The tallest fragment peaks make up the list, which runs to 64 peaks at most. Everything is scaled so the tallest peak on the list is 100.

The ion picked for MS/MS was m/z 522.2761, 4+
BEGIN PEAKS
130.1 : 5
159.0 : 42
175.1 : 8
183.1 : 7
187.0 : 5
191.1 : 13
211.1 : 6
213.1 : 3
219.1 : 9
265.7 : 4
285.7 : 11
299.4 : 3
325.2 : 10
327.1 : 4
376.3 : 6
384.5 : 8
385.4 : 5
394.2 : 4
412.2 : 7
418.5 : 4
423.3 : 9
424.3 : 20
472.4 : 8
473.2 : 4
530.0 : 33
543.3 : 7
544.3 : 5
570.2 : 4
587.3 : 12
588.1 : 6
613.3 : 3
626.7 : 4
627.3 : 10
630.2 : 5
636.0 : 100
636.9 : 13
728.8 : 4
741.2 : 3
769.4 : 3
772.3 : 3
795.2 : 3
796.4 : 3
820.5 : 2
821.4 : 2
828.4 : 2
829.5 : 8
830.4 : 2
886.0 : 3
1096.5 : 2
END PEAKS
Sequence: FAPLNSWPDNVSLDKARR
Posterior probability: 0.99
Mods: none
Monoisotopic mass: 2085.0756 Da
Mass error: -0.1 ppm
Intensity explained: 63%
Bond coverage: 11 of 17
Stretches of unproven order: F1-A2, N10-V11, S12-D14, K15-R17
Fragment ions: y1 +R 175.1, y4²⁺ +KAR 265.7, y7²⁺ +SLD 423.3, y9²⁺ +NV 530.0, y10²⁺ +D 587.3, y11²⁺ +P 636.0, y11³⁺ 424.3, y13²⁺ +SW 772.3, y14²⁺ +N 829.5, y15²⁺ +L 886.0, b2 +FA 219.1, b5 +PLN 543.3, b6 +S 630.2, b6-NH3 613.3, a2 191.1, immonium W 159.0

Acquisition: Cleaved with trypsin. For these measurements the instrument was Orbitrap Fusion and fragmentation was done by HCD. Low-resolution MS/MS; allow 0.5 m/z on fragment masses.